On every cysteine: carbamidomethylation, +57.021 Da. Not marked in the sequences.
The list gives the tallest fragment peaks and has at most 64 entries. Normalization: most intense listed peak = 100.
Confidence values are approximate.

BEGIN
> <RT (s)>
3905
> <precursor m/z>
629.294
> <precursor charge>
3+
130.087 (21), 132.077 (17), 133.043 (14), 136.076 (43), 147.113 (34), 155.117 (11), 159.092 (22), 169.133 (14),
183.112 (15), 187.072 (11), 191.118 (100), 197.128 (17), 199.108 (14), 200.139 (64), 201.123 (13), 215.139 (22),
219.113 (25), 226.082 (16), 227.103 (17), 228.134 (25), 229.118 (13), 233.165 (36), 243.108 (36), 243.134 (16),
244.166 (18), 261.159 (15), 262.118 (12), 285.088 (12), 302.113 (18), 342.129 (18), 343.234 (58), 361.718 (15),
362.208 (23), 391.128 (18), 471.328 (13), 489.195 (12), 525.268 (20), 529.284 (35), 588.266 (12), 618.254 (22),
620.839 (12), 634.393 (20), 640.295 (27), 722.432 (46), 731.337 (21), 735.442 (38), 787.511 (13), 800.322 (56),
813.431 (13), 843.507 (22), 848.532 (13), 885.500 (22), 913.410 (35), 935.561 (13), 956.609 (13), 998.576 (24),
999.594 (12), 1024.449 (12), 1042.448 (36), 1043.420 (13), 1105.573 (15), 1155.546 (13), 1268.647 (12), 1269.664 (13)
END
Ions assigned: {"y1+ +K": 147.113, "y3+ +SQ": 362.208, "y4+ +Y": 525.268, "y5+ +D": 640.295, "y6+ +C": 800.322, "y7+ +L": 913.410, "y8+ +E": 1042.448, "y9+ +L": 1155.546, "b2+ +NI": 228.134, "b5+ +TEC": 618.254, "b6+ +L": 731.337, "y1-NH3+": 130.087, "y8-H2O+": 1024.449, "a2+": 200.139, "int. TEC": 391.128, "immonium C(cam)": 133.043, "immonium Y": 136.076}
ID: NITECLLELCDYSQK, 99%
Molecular formula: C79H128N20O29S2 | Calculated monoisotopic mass: 1884.8598 Da | Intensity explained: 33% | Bonds covered: 10 of 14 | Protein: Uncharacterized protein (PSYICH_LOCUS1639, A0A9P0CLT3) | Location: 309-323 | Species: Psylliodes chrysocephalus | Precursor neutral mass: 1884.860 Da | Order taken from the database: N1-I2, T3-C5, S13-Q14

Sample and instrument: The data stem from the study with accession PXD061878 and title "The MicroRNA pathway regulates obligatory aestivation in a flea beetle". The sample material stems from Psylliodes chrysocephalus. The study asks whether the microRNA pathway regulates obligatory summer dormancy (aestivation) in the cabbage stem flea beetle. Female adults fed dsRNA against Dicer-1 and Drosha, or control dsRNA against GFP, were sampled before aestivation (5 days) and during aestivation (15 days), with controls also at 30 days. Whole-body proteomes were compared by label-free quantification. The sample: material: whole body, adult females (pool of 4). Proteolysis: trypsin. Instrument = Q Exactive; fragmentation = HCD.